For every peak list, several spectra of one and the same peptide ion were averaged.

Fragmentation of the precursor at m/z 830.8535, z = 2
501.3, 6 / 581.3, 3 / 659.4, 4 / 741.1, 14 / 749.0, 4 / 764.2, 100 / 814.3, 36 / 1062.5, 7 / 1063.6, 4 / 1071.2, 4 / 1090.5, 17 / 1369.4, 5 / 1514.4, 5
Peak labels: y10-H3PO4 1062.5; b5 501.3; b14 1514.4; b13-NH3 1369.4; y10-H3PO4 iso1 1063.6
Proposed peptides:
1. IVSNSS(ph)GTNNM(ox)NAQK, long shot, 30%
2. IVSNSSGT(ph)NNM(ox)NAQK, long shot, 10%
3. IVS(ph)NSSGTNNM(ox)NAQK, long shot, 10%
4. IVSNS(ph)SGTNNM(ox)NAQK, long shot, 10%
5. none of these, toss-up, 40%

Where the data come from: Sample: Plasmodium falciparum. Fragmentation: CID. Expect fragment mass errors of up to 0.5 m/z.